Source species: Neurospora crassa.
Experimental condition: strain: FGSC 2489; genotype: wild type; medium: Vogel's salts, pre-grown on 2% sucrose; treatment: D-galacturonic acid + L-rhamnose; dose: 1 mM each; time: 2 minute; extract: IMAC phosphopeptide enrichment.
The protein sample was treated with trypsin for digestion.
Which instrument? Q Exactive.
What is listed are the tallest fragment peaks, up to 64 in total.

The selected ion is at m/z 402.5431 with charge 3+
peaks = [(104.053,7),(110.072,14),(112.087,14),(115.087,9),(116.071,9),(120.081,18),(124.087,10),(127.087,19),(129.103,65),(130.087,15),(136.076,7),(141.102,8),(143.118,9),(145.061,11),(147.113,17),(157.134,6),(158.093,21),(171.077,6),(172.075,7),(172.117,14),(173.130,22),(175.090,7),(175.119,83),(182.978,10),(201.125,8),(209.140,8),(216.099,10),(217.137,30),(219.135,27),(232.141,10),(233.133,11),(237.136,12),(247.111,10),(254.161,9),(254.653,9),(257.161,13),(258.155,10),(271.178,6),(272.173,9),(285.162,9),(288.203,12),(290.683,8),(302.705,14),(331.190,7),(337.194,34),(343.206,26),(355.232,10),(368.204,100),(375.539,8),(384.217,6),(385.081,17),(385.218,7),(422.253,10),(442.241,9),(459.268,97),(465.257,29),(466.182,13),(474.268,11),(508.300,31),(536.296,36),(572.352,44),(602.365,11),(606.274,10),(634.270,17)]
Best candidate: RAGT(ph)PALGGGLR
Estimated confidence: 0.99
Modified residues: phosphorylation on T4
Calculated mass: 1204.6078 Da
Error: -0.2 ppm
Bond coverage: 5 of 11
Source protein: Rrn9 domain-containing protein (NCU00926, Q7SFC1)
Location: 638-649
Order taken from the database: R1-T4, P5-A6
What each peak is: immonium R-NH3 at 112.087, y1-NH3 at 158.093, y1 at 175.119, b5-H3PO4++ at 233.133, y2-NH3 at 271.178, y2 at 288.203, b4-H3PO4 at 368.204, y4-NH3 at 385.218, y5-NH3 at 442.241, y5 at 459.268, b5-H3PO4 at 465.257, b4 at 466.182, b6-H3PO4 at 536.296, y6 at 572.352, a6 at 606.274, b6 at 634.270